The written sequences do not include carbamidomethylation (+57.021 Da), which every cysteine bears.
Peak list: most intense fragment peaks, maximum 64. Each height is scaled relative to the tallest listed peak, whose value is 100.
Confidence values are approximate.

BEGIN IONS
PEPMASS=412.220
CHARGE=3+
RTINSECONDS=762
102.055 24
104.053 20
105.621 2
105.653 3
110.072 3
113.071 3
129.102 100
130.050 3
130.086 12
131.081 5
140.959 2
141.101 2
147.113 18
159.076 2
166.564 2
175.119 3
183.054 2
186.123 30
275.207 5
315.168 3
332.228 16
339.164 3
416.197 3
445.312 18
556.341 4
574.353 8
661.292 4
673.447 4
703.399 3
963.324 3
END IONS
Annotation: y1-18 (129.10); immonium E (102.06); immonium M (104.05); y1 (147.11); y4 (445.31); y3 (332.23); y1-17 (130.09); y5 (574.35); y2 (275.21); b6 (661.29); y5-18 (556.34); y6 (703.40)
Possible sequences:
1. MKGTNEELGKK - 99%
Mods: none; Theoretical neutral mass: 1233.6387 Da; Explained intensity: 75%; Bonds covered: 6 of 10; Source protein: Succinate--CoA ligase [ADP-forming] subunit beta (sucC, Q7WKM5); Location: 349-359; Species: Bordetella bronchiseptica; Measured neutral mass: 1233.638 Da

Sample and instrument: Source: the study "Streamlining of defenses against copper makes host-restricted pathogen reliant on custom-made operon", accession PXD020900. organism=Bordetella bronchiseptica. Sample details: material: cells; medium: Stainer-Scholte medium. The digesting enzyme was trypsin. Recorded on Q Exactive.